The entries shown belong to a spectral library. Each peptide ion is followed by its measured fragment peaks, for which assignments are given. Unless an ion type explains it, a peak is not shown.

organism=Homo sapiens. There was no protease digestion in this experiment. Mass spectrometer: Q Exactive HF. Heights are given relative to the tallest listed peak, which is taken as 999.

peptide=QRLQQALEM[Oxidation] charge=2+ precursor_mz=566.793
84.045, 177 = E-H2O immonium; 86.097, 511 = L/I immonium;
101.071, 62 = a1; 102.055, 210 = E immonium;
166.053, 999 = y1; 185.128, 55 = int(AL);
215.138, 68 = int(LE-CO); 243.133, 79 = int(LE);
268.139, 43 = b2-NH3; 277.085, 692 = y2-H2O;
285.166, 53 = b2; 295.094, 268 = y2;
327.686, 71 = b5++; 354.200, 67 = b6-H2O++;
354.692, 54 = b6-NH3++; 363.207, 76 = b6++;
408.178, 52 = y3; 526.305, 121 = b4;
637.344, 36 = b5-NH3; 654.365, 138 = b5;
697.407, 107 = a6; 708.382, 58 = b6-NH3;
725.405, 338 = b6; 810.493, 318 = a7;
821.457, 50 = b7-NH3; 838.488, 455 = b7;
939.531, 115 = a8; 950.510, 60 = b8-NH3;
967.529, 321 = b8
Match confidence: 0.98